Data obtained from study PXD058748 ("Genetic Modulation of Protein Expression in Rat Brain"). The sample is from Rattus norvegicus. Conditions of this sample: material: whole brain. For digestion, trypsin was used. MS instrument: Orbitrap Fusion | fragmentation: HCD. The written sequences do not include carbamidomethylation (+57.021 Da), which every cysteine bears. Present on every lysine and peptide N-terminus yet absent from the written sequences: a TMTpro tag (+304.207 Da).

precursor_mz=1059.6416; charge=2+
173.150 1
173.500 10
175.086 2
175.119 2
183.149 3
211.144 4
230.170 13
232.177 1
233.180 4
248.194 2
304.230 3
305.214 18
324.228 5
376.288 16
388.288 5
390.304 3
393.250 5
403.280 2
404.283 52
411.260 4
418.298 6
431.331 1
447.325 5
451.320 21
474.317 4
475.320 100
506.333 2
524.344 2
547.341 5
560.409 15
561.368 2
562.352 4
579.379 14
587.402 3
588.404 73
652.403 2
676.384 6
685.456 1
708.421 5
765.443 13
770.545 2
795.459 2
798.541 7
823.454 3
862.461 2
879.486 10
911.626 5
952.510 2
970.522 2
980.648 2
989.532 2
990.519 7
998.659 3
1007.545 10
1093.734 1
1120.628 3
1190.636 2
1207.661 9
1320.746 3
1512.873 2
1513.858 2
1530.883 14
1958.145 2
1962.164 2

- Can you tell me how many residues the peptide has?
  A total of 14 residues.

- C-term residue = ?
  K = lysine.

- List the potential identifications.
  VAIPLLSIQNGEQK
Match probability: 0.99

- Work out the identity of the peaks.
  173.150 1 unassigned
173.500 10 unassigned
175.086 2 unassigned
175.119 2 unassigned
183.149 3 int(IP-CO)
211.144 4 int(IP)
230.170 13 unassigned
232.177 1 unassigned
233.180 4 unassigned
248.194 2 unassigned
304.230 3 unassigned
305.214 18 whole tag
324.228 5 int(IPL)
376.288 16 a1
388.288 5 unassigned
390.304 3 unassigned
393.250 5 unassigned
403.280 2 unassigned
404.283 52 b1
411.260 4 int(PLLS)
418.298 6 unassigned
431.331 1 unassigned
447.325 5 a2
451.320 21 y1
474.317 4 unassigned
475.320 100 b2
506.333 2 unassigned
524.344 2 int(PLLSI)
547.341 5 unassigned
560.409 15 a3
561.368 2 y2-H2O
562.352 4 y2-NH3
579.379 14 y2
587.402 3 unassigned
588.404 73 b3
652.403 2 int(PLLSIQ)
676.384 6 unassigned
685.456 1 b4
708.421 5 y3
765.443 13 y4
770.545 2 a5
795.459 2 unassigned
798.541 7 b5
823.454 3 unassigned
862.461 2 y5-NH3
879.486 10 y5
911.626 5 b6
952.510 2 unassigned
970.522 2 unassigned
980.648 2 b7-H2O
989.532 2 y6-H2O
990.519 7 y6-NH3
998.659 3 b7
1007.545 10 y6
1093.734 1 b8-H2O
1120.628 3 y7
1190.636 2 y8-NH3
1207.661 9 y8
1320.746 3 y9
1512.873 2 y11-H2O
1513.858 2 y11-NH3
1530.883 14 y11
1958.145 2 unassigned
1962.164 2 unassigned